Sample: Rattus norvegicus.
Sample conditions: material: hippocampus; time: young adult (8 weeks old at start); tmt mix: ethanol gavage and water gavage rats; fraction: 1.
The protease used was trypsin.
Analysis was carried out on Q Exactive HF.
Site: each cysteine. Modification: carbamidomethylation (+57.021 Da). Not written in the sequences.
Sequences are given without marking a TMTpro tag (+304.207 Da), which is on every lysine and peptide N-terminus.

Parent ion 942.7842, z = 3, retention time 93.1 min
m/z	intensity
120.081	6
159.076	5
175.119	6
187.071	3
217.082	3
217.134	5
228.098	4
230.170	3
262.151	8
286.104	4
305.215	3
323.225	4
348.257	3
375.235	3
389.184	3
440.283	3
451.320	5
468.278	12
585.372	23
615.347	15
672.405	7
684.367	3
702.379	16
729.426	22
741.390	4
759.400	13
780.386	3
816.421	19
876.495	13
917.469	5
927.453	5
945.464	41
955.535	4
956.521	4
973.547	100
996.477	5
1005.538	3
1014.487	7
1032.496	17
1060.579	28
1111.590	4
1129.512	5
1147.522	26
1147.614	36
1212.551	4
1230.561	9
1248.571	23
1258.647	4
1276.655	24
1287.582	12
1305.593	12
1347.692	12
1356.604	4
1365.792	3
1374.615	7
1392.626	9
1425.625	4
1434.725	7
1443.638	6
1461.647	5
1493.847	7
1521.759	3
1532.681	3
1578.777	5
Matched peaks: 175.119 = y1 | 262.151 = y2 | 375.235 = y3 | 585.372 = y5 | 672.405 = y6 | 729.426 = y7 | 876.495 = y8 | 973.547 = y9 | 1060.579 = y10 | 1147.614 = y11 | 1276.655 = y12 | 1347.692 = y13 | 1434.725 = y14 | 1521.759 = y15 | 1578.777 = y16 | 468.278 = b1 | 615.347 = b2 | 702.379 = b3 | 759.400 = b4 | 816.421 = b5 | 945.464 = b6 | 1032.496 = b7 | 1147.522 = b8 | 1248.571 = b9 | 1305.593 = b10 | 1392.626 = b11 | 955.535 = y9-H2O | 956.521 = y9-NH3 | 1258.647 = y12-H2O | 684.367 = b3-H2O | 741.390 = b4-H2O | 927.453 = b6-H2O | 1014.487 = b7-H2O | 1129.512 = b8-H2O | 1230.561 = b9-H2O | 1287.582 = b10-H2O | 1374.615 = b11-H2O | 1461.647 = b12-H2O | 1532.681 = b13-H2O | 440.283 = a1 | 917.469 = a6 | 159.076 = internal-TG | 187.071 = internal-GE | 217.082 = internal-ES | 389.184 = internal-SPFG | 120.081 = immonium F | 305.215 = whole tag
Best candidate: YFSGGESDTGSSAESSPFGSPLLSR (99%)
Mods: only the fixed ones; Calculated monoisotopic mass: 2825.3316 Da; Mass error: -0.3 ppm; Matched intensity: 89%; Bond coverage: 23 of 24; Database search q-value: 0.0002; From protein: C2 calcium-dependent domain containing 4C (C2cd4c, A0ABK0LDH7); Residues: 210-234; Precursor neutral mass: 2825.331 Da